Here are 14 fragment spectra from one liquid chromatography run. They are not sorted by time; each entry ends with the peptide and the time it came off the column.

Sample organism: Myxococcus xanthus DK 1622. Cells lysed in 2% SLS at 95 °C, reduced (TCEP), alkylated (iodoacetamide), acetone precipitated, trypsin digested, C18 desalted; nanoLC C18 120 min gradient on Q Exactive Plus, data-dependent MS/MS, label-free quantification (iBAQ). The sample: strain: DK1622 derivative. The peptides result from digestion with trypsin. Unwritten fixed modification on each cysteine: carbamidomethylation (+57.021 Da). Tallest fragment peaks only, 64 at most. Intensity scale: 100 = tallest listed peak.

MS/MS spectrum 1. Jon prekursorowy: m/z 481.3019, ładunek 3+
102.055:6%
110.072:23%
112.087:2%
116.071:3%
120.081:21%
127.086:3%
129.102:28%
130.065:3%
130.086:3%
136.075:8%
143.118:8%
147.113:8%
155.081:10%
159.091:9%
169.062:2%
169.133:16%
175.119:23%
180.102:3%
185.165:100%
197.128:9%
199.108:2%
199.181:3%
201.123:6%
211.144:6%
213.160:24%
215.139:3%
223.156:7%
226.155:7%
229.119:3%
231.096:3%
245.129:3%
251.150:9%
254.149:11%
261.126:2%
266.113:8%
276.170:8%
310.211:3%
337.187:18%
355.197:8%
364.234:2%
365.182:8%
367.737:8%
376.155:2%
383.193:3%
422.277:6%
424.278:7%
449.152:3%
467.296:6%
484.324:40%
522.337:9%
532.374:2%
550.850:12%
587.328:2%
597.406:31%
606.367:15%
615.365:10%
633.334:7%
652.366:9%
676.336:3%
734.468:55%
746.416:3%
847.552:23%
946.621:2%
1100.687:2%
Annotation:
* 175.119 = y1 +R
* 484.324 = y4 +PLV
* 597.406 = y5 +L
* 734.468 = y6 +H
* 367.737 = y6^2+
* 847.552 = y7 +L
* 424.278 = y7^2+
* 946.621 = y8 +V
* 522.337 = y9^2+ +P
* 1100.687 = y10 +G
* 550.850 = y10^2+
* 615.365 = y11^2+ +E
* 213.160 = b2 +LV
* 467.296 = y4-NH3
* 606.367 = y11-H2O^2+
* 185.165 = a2
* 127.086 = internal GP-CO
* 155.081 = internal GP
* 169.133 = internal PV-CO
* 197.128 = internal PV
* 201.123 = internal VE-CO
* 211.144 = internal LP
* 223.156 = internal LH-CO
* 229.119 = internal VE
* 251.150 = internal LH
* 254.149 = internal GPV
* 310.211 = internal PVL
* 364.234 = internal LHL
* 383.193 = internal VEGP
* 102.055 = immonium E
* 110.072 = immonium H
* 112.087 = immonium R-NH3
Peptide: LVEGPVLHLPLVR
Certainty: confident, 99%
Other possibilities: -
RT (min): 77.4

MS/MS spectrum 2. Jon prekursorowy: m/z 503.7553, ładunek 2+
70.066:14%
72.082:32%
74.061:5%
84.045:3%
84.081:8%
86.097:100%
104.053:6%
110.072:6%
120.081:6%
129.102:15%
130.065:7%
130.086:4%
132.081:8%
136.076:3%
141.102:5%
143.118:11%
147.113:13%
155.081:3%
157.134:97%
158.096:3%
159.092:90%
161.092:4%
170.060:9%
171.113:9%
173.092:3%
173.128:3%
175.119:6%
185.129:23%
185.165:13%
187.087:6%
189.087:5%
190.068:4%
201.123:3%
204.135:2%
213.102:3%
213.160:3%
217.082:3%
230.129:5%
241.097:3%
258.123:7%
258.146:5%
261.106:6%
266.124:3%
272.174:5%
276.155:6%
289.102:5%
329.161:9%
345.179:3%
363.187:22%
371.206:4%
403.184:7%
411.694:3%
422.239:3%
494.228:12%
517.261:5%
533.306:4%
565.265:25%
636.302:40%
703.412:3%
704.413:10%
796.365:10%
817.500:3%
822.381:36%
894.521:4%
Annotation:
* 147.113 = y1 +K
* 276.155 = y2 +E
* 363.187 = y3 +S
* 494.228 = y4 +M
* 565.265 = y5 +A
* 636.302 = y6 +A
* 822.381 = y7 +W
* 411.694 = y7^2+
* 185.129 = b2 +AL
* 371.206 = b3 +W
* 129.102 = y1-H2O
* 130.086 = y1-NH3
* 258.146 = y2-H2O
* 345.179 = y3-H2O
* 403.184 = y7-NH3^2+
* 157.134 = a2
* 189.087 = internal SE-CO
* 217.082 = internal SE
* 230.129 = internal WA-CO
* 258.123 = internal WA
* 329.161 = internal WAA
* 84.045 = immonium E-H2O
* 84.081 = immonium K-NH3
* 86.097 = immonium L/I
* 104.053 = immonium M
* 159.092 = immonium W
Peptide: ALWAAMSEK
Certainty: confident, 99%
Other possibilities: -
RT (min): 48.7

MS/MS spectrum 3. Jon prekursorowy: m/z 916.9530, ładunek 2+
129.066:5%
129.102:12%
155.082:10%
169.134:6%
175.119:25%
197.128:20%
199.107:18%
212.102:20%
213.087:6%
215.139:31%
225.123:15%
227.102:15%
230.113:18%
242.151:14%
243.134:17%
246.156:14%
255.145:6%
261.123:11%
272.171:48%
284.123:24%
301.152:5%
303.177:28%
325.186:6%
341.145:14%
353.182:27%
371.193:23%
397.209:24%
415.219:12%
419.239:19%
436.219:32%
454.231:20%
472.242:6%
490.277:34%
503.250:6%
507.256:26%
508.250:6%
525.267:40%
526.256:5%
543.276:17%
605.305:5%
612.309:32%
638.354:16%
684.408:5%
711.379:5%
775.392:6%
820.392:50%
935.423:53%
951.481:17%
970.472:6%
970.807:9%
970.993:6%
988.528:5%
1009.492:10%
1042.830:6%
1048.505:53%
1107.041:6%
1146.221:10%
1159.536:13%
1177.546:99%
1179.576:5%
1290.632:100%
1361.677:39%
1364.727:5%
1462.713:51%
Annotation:
* 175.119 = y1 +R
* 272.171 = y2 +P
* 419.239 = y3 +F
* 490.277 = y4 +A
* 605.305 = y5 +D
* 820.392 = y7 +SQ
* 935.423 = y8 +D
* 1048.505 = y9 +L
* 1177.546 = y10 +E
* 1290.632 = y11 +I
* 1361.677 = y12 +A
* 1462.713 = y13 +T
* 243.134 = b2 +EL
* 371.193 = b3 +Q
* 472.242 = b4 +T
* 543.276 = b5 +A
* 255.145 = y2-NH3
* 1159.536 = y10-H2O
* 225.123 = b2-H2O
* 353.182 = b3-H2O
* 454.231 = b4-H2O
* 525.267 = b5-H2O
* 526.256 = b5-NH3
* 638.354 = b6-H2O
* 215.139 = a2
* 212.102 = internal QT-H2O
* 230.113 = internal QT
* 242.151 = internal LQ
* 301.152 = internal QTA
* 415.219 = internal TAIE
Peptide: ELQTAIELDSQDAFPR
Certainty: confident, 99%
Other possibilities: -
RT (min): 69.6

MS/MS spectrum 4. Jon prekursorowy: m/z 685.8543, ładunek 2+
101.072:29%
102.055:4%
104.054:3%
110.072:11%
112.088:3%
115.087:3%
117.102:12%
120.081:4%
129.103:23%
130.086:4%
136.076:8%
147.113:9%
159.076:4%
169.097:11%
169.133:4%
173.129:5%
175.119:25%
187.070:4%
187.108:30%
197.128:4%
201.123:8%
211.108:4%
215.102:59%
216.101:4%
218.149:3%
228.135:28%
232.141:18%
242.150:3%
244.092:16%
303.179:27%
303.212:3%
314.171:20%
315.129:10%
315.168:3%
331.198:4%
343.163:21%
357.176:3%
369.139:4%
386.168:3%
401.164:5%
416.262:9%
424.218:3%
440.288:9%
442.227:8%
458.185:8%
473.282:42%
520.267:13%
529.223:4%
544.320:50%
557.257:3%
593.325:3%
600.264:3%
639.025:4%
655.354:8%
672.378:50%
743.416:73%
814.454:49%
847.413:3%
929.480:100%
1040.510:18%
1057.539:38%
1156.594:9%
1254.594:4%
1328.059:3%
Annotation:
* 175.119 = y1 +R
* 232.141 = y2 +G
* 303.179 = y3 +A
* 416.262 = y4 +L
* 473.282 = y5 +G
* 544.320 = y6 +A
* 672.378 = y7 +Q
* 743.416 = y8 +A
* 814.454 = y9 +A
* 929.480 = y10 +D
* 1057.539 = y11 +Q
* 215.102 = b2 +VD
* 314.171 = b3 +V
* 442.227 = b4 +Q
* 557.257 = b5 +D
* 655.354 = y7-NH3
* 1040.510 = y11-NH3
* 520.267 = y11-H2O^2+
* 424.218 = b4-H2O
* 187.108 = a2
* 159.076 = internal DA-CO
* 187.070 = internal DA
* 228.135 = internal VQ
* 242.150 = internal AGL
* 244.092 = internal QD
* 315.129 = internal QDA
* 343.163 = internal DVQ
* 386.168 = internal QDAA
* 458.185 = internal DVQD
* 101.072 = immonium Q
* 112.088 = immonium R-NH3
Peptide: VDVQDAAQAGLAGR
Certainty: confident, 99%
Other possibilities: -
RT (min): 40.4

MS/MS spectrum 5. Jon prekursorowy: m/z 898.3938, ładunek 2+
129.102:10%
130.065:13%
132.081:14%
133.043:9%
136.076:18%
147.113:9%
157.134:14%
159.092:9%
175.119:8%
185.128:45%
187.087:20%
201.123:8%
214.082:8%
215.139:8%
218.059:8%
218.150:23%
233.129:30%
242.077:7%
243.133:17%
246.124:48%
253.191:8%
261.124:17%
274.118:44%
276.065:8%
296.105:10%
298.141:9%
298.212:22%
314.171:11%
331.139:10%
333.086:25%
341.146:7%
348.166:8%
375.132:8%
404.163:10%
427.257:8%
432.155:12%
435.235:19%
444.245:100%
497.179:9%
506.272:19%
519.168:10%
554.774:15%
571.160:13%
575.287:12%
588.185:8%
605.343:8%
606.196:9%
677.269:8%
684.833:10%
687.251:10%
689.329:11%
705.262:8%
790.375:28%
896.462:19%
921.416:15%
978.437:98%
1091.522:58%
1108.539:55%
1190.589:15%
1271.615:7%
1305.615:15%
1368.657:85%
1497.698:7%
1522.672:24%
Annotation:
* 147.113 = y1 +K
* 218.150 = y2 +A
* 444.245 = y4 +PE
* 575.287 = y5 +M
* 689.329 = y6 +N
* 790.375 = y7 +T
* 921.416 = y8 +M
* 978.437 = y9 +G
* 1091.522 = y10 +I
* 1190.589 = y11 +V
* 1305.615 = y12 +D
* 1522.672 = y14 +GC
* 274.118 = b2 +SW
* 331.139 = b3 +G
* 606.196 = b5 +CD
* 705.262 = b6 +V
* 129.102 = y1-H2O
* 201.123 = y2-NH3
* 588.185 = b5-H2O
* 687.251 = b6-H2O
* 246.124 = a2
* 677.269 = a6
* 218.059 = internal GC
* 276.065 = internal CD
* 298.141 = internal PEA
* 333.086 = internal GCD
* 375.132 = internal CDV
* 404.163 = internal GMTN
* 432.155 = internal GCDV
* 519.168 = internal WGCD
* 133.043 = immonium C(cam)
* 159.092 = immonium W
Peptide: SWGCDVIGMTNMPEAK
Certainty: confident, 99%
Other possibilities: -
Likely interfering peptide: LAIEPYPDQYVAPYR, 2+, precursor 897.96. Ions: y1 175.119, b2 185.128, b3 298.212, b4 427.257, y3 435.235, y4 506.272, y5 605.343, y7 896.462, y9 1108.539, y11 1368.657, y12 1497.698
RT (min): 68.6

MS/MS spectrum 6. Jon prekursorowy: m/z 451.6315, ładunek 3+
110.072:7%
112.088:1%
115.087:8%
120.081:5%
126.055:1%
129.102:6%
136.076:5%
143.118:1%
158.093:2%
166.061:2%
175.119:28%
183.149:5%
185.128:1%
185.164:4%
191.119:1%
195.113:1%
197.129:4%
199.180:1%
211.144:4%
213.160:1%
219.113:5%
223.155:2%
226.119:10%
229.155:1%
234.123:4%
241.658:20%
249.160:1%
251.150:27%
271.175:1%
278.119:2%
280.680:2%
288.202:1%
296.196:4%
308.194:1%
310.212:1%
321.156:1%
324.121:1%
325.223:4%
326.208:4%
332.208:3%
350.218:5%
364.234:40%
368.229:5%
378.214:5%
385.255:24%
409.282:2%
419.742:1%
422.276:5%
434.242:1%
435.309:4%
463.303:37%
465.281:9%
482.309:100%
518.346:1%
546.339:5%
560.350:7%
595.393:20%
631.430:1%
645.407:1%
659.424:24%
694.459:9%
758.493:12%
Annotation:
* 175.119 = y1 +R
* 288.202 = y2 +L
* 385.255 = y3 +P
* 482.309 = y4 +P
* 241.658 = y4^2+
* 595.393 = y5 +L
* 694.459 = y6 +V
* 251.150 = b2 +LH
* 364.234 = b3 +I
* 463.303 = b4 +V
* 560.350 = b5 +P
* 280.680 = b5^2+
* 659.424 = b6 +V
* 758.493 = b7 +V
* 158.093 = y1-NH3
* 271.175 = y2-NH3
* 368.229 = y3-NH3
* 465.281 = y4-NH3
* 223.155 = a2
* 435.309 = a4
* 631.430 = a6
* 183.149 = internal LP-CO
* 185.164 = internal IV-CO
* 195.113 = internal PP
* 197.129 = internal VP
* 211.144 = internal LP
* 213.160 = internal IV
* 296.196 = internal VPV
* 310.212 = internal IVP
* 350.218 = internal HIV
* 409.282 = internal IVPV
* 110.072 = immonium H
* 112.088 = immonium R-NH3
Peptide: LHIVPVVLPPLR
Certainty: confident, 99%
Other possibilities: -
RT (min): 82.7

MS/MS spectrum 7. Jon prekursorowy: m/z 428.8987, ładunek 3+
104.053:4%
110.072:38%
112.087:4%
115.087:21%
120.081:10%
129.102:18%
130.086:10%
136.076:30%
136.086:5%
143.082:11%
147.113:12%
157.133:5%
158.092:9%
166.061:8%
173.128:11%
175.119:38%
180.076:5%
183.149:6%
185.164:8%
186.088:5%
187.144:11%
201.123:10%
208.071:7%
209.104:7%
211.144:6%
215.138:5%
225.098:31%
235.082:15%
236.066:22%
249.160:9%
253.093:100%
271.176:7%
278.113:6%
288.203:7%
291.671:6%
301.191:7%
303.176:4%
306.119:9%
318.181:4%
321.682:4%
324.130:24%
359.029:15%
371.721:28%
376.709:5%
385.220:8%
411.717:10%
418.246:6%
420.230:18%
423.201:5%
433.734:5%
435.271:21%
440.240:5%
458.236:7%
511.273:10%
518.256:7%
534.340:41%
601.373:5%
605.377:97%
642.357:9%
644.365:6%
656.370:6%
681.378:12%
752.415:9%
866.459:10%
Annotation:
* 175.119 = y1 +R
* 303.176 = y2 +Q
* 440.240 = y3 +H
* 511.273 = y4 +A
* 681.378 = y6 +GL
* 752.415 = y7 +A
* 376.709 = y7^2+
* 866.459 = y8 +N
* 433.734 = y8^2+
* 143.082 = b2 +AA
* 158.092 = y1-NH3
* 115.087 = a2
* 110.072 = immonium H
* 112.087 = immonium R-NH3
* 136.076 = immonium Y
Peptide: AALYNAGLAHQR
Certainty: confident, 99%
Other possibilities: -
RT (min): 26.3

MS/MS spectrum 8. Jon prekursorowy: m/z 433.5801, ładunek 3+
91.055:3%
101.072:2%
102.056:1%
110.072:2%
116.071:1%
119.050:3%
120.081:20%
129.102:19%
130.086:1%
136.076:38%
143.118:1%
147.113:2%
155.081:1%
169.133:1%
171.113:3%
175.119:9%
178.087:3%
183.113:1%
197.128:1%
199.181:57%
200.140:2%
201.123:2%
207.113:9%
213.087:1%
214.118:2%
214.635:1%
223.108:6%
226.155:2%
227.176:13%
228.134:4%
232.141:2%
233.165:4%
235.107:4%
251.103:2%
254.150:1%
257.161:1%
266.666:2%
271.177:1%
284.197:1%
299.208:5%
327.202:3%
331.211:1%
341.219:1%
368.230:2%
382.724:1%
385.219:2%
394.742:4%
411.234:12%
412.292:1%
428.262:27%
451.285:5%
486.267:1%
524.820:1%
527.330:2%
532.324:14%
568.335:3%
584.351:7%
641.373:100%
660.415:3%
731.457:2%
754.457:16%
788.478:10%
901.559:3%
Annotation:
* 175.119 = y1 +R
* 532.324 = y4 +PFL
* 266.666 = y4^2+
* 660.415 = y5 +K
* 731.457 = y6 +A
* 788.478 = y7 +G
* 394.742 = y7^2+
* 901.559 = y8 +L
* 451.285 = y8^2+
* 524.820 = y9^2+ +F
* 568.335 = y10^2+ +S
* 251.103 = b2 +YS
* 271.177 = y2-NH3
* 223.108 = a2
* 257.161 = internal GAK
* 120.081 = immonium F
* 136.076 = immonium Y
Peptide: YSFLGAKPFLR
Certainty: confident, 99%
Other possibilities: -
RT (min): 65.1

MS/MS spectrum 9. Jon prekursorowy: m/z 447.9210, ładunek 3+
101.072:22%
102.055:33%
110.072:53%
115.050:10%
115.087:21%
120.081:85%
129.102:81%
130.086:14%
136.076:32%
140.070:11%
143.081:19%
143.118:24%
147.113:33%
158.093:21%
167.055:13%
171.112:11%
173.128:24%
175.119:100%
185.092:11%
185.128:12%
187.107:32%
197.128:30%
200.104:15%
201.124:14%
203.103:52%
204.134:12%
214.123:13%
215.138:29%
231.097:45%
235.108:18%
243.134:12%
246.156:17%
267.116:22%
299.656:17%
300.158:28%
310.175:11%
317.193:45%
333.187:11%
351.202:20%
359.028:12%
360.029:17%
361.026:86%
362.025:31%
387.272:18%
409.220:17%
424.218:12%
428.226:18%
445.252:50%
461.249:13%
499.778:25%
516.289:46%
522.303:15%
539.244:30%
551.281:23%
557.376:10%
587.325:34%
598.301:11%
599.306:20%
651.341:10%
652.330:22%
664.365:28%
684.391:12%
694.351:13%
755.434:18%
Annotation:
* 175.119 = y1 +R
* 246.156 = y2 +A
* 317.193 = y3 +A
* 445.252 = y4 +Q
* 516.289 = y5 +A
* 587.325 = y6 +A
* 684.391 = b6
* 755.434 = b7 +A
* 158.093 = y1-NH3
* 428.226 = y4-NH3
* 101.072 = immonium Q
* 102.055 = immonium E
Peptide: LKLEEAAAAQAAR
Certainty: confident, 98%
Other possibilities: -
RT (min): 30.6

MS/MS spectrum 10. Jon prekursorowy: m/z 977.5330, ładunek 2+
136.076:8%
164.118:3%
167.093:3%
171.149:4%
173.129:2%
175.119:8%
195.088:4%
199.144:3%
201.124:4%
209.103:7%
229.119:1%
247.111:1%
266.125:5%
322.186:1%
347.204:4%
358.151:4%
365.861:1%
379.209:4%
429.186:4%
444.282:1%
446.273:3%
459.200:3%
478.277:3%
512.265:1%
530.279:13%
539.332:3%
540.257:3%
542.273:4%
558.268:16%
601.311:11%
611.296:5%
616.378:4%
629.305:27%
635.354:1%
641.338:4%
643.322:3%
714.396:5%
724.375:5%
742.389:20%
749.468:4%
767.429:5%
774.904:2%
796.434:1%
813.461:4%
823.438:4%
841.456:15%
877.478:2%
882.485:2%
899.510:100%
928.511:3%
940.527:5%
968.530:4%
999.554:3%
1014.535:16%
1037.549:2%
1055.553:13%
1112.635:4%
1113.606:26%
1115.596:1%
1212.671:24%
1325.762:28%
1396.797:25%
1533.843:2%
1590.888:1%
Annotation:
* 175.119 = y1 +R
* 347.204 = y3 +TA
* 446.273 = y4 +V
* 616.378 = y6 +GL
* 899.510 = y8 +PW
* 1014.535 = y9 +D
* 1113.606 = y10 +V
* 1212.671 = y11 +V
* 1325.762 = y12 +L
* 1396.797 = y13 +A
* 1533.843 = y14 +H
* 767.429 = y14^2+
* 1590.888 = y15 +G
* 877.478 = y16^2+ +Y
* 201.124 = b2 +VT
* 558.268 = b5 +YGH
* 629.305 = b6 +A
* 742.389 = b7 +L
* 841.456 = b8 +V
* 940.527 = b9 +V
* 1055.553 = b10 +D
* 882.485 = y8-NH3
* 540.257 = b5-H2O
* 611.296 = b6-H2O
* 724.375 = b7-H2O
* 1037.549 = b10-H2O
* 173.129 = a2
* 601.311 = a6
* 714.396 = a7
* 813.461 = a8
* 968.530 = parent-H2O^2+
* 167.093 = internal GH-CO
* 171.149 = internal VV-CO
* 195.088 = internal GH
* 199.144 = internal VV
* 209.103 = internal HA
* 266.125 = internal GHA
* 322.186 = internal HAL
* 358.151 = internal YGH
* 379.209 = internal GHAL
* 429.186 = internal YGHA
* 459.200 = internal TYGH
* 136.076 = immonium Y
Peptide: VTYGHALVVDPWGLVTAR
Certainty: confident, 99%
Other possibilities: -
RT (min): 87.4

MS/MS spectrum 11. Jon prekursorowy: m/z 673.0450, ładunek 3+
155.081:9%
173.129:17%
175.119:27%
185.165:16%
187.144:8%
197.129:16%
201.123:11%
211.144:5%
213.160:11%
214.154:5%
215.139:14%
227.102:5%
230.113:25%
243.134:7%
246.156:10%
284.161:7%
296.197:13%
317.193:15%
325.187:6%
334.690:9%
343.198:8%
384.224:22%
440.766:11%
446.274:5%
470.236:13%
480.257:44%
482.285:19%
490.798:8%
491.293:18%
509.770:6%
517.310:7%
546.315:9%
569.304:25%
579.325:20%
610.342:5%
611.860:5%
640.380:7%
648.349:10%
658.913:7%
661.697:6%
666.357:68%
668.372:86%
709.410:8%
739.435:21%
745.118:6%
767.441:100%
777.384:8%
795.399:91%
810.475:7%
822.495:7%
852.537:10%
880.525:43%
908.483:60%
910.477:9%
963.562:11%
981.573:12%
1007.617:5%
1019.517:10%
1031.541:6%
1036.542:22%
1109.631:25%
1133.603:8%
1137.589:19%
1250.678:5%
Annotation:
* 175.119 = y1 +R
* 246.156 = y2 +A
* 317.193 = y3 +A
* 480.257 = y4 +Y
* 579.325 = y5 +V
* 666.357 = y6 +S
* 795.399 = y7 +E
* 908.483 = y8 +L
* 1036.542 = y9 +Q
* 1137.589 = y10 +T
* 1250.678 = y11 +L
* 470.236 = b4
* 569.304 = b5 +V
* 668.372 = b6 +V
* 334.690 = b6^2+
* 767.441 = b7 +V
* 384.224 = b7^2+
* 880.525 = b8 +L
* 440.766 = b8^2+
* 981.573 = b9 +T
* 491.293 = b9^2+
* 1109.631 = b10 +Q
* 611.860 = b11^2+ +L
* 648.349 = y6-H2O
* 777.384 = y7-H2O
* 1019.517 = y9-NH3
* 509.770 = y9-H2O^2+
* 963.562 = b9-H2O
* 482.285 = b9-H2O^2+
* 546.315 = b10-H2O^2+
* 640.380 = a6
* 185.165 = internal VL-CO
* 187.144 = internal LT-CO
* 197.129 = internal LT-H2O
* 213.160 = internal VL
* 215.139 = internal LT
* 230.113 = internal TQ
* 243.134 = internal LE
* 325.187 = internal LTQ-H2O
* 343.198 = internal LTQ
Peptide: RPTDVVVLTQLESVYAAR
Certainty: fairly confident, 90%
Other possibilities: -
RT (min): 84.6

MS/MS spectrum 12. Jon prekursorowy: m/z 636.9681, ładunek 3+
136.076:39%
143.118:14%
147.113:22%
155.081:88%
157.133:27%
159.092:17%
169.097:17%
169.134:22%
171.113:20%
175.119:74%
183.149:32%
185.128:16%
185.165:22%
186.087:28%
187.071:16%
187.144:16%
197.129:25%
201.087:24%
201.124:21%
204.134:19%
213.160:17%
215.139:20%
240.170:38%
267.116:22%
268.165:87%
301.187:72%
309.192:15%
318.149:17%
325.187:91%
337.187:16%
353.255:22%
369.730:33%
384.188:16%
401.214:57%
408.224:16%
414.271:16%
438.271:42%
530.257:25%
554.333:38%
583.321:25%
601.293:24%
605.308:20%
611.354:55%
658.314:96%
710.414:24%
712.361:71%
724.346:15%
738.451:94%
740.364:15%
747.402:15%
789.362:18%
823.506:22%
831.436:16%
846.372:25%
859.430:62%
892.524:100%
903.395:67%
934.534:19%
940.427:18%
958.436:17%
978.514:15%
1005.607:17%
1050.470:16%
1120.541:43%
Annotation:
* 175.119 = y1 +R
* 401.214 = y3 +PE
* 530.257 = y4 +E
* 601.293 = y5 +A
* 658.314 = y6 +G
* 789.362 = y7 +M
* 846.372 = y8 +G
* 903.395 = y9 +G
* 1050.470 = y10 +F
* 583.321 = b5
* 712.361 = b6 +E
* 859.430 = b7 +F
* 1120.541 = b10 +FGG
* 384.188 = y3-NH3
* 831.436 = a7
Peptide: RSPLEEFFGGMGAEPER
Certainty: confident, 99%
Other possibilities: -
RT (min): 82.0

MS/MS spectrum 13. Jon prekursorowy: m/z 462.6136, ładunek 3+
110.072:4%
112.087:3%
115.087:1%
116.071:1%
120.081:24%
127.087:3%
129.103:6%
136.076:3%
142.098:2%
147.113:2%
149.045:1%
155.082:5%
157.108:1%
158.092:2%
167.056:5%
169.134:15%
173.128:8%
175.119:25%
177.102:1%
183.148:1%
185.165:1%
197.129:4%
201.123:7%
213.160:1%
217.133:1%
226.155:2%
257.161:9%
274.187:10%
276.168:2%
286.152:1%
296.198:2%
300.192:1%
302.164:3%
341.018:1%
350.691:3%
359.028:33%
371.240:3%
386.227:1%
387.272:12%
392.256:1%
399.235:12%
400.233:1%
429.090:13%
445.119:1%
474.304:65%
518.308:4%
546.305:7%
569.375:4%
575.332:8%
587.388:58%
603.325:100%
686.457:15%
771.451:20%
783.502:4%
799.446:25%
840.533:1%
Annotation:
* 175.119 = y1 +R
* 274.187 = y2 +V
* 387.272 = y3 +I
* 474.304 = y4 +S
* 587.388 = y5 +L
* 686.457 = y6 +V
* 783.502 = y7 +P
* 392.256 = y7^2+
* 840.533 = y8 +G
* 286.152 = b2 +RE
* 399.235 = b3 +L
* 546.305 = b4 +F
* 603.325 = b5 +G
* 302.164 = b5^2+
* 350.691 = b6^2+ +P
* 799.446 = b7 +V
* 157.108 = y1-H2O
* 158.092 = y1-NH3
* 257.161 = y2-NH3
* 569.375 = y5-H2O
* 371.240 = a3
* 518.308 = a4
* 575.332 = a5
* 771.451 = a7
* 127.087 = internal GP-CO
* 155.082 = internal GP
* 169.134 = internal PV-CO
* 173.128 = internal LS-CO
* 185.165 = internal VL-CO
* 197.129 = internal PV
* 201.123 = internal LS
* 213.160 = internal VL
* 300.192 = internal VLS
* 112.087 = immonium R-NH3
* 120.081 = immonium F
Peptide: RELFGPVLSIVR
Certainty: confident, 99%
Other possibilities: -
RT (min): 77.6

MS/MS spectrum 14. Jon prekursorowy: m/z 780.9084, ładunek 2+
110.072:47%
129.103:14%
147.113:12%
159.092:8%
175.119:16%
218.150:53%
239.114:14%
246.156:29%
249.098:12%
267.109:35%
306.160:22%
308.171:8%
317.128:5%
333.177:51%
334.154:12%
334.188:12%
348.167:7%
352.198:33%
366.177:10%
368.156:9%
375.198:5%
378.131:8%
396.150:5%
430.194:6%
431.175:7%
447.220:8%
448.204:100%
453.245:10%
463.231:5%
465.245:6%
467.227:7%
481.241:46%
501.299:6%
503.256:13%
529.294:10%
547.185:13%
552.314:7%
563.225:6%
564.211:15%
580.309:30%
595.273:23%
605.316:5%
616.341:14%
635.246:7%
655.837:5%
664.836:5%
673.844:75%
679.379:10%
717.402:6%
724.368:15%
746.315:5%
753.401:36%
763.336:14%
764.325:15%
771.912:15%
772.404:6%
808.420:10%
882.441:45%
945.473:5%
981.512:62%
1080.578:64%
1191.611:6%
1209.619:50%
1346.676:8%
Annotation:
* 175.119 = y1 +R
* 246.156 = y2 +A
* 375.198 = y3 +E
* 503.256 = y4 +Q
* 616.341 = y5 +L
* 753.401 = y6 +H
* 882.441 = y7 +E
* 981.512 = y8 +V
* 1080.578 = y9 +V
* 1209.619 = y10 +E
* 605.316 = y10^2+
* 1346.676 = y11 +H
* 673.844 = y11^2+
* 724.368 = y12^2+ +T
* 352.198 = b3 +LTH
* 481.241 = b4 +E
* 580.309 = b5 +V
* 679.379 = b6 +V
* 808.420 = b7 +E
* 945.473 = b8 +H
* 1191.611 = y10-H2O
* 664.836 = y11-H2O^2+
* 334.188 = b3-H2O
* 463.231 = b4-H2O
* 453.245 = a4
* 552.314 = a5
* 771.912 = parent-H2O^2+
* 772.404 = parent-NH3^2+
* 239.114 = internal TH
* 249.098 = internal HE-H2O
* 267.109 = internal HE
* 348.167 = internal HEV-H2O
* 366.177 = internal HEV
* 368.156 = internal THE
* 465.245 = internal HEVV
* 467.227 = internal THEV
* 110.072 = immonium H
Peptide: LTHEVVEHLQEAR
Certainty: confident, 99%
Other possibilities: -
RT (min): 27.5